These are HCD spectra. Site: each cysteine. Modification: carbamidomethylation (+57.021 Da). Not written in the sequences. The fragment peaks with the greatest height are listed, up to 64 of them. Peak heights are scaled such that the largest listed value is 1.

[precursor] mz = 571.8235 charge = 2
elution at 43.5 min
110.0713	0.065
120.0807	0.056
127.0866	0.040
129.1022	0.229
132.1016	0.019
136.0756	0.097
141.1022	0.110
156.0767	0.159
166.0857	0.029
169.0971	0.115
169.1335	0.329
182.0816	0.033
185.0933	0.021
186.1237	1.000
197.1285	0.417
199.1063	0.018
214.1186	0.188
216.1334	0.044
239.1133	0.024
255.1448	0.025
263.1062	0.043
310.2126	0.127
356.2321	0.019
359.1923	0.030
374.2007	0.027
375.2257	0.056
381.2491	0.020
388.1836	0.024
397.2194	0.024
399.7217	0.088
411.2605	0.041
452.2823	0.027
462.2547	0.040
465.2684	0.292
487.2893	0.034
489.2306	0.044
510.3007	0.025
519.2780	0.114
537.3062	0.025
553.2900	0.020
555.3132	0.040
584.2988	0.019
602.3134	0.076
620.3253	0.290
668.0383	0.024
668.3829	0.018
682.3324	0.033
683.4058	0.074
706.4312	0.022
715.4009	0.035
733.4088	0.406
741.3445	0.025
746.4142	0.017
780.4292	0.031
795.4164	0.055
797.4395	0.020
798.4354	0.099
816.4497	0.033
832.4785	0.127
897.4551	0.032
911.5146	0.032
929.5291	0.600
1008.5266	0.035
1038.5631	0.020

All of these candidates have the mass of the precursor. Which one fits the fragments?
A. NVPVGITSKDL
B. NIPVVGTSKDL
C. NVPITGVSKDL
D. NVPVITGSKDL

Selected: D, NVPVITGSKDL. Matching the b and y ions to the spectrum gives 8 for A, 4 for B, 7 for C and 10 for D.

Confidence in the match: very high
Annotation: 132.1016 is y1 | 169.1335 is internal VP-CO | 186.1237 is a2 | 197.1285 is internal VP | 214.1186 is b2 | 216.1334 is internal SK | 310.2126 is internal PVI | 359.1923 is internal ITGS | 374.2007 is internal TGSK | 375.2257 is y3 | 388.1836 is internal GSKD | 411.2605 is internal PVIT | 462.2547 is y4 | 465.2684 is y9++ | 519.2780 is y5 | 555.3132 is internal PVITGS | 602.3134 is y6-H2O | 620.3253 is y6 | 715.4009 is y7-H2O | 733.4088 is y7 | 832.4785 is y8 | 911.5146 is y9-H2O | 929.5291 is y9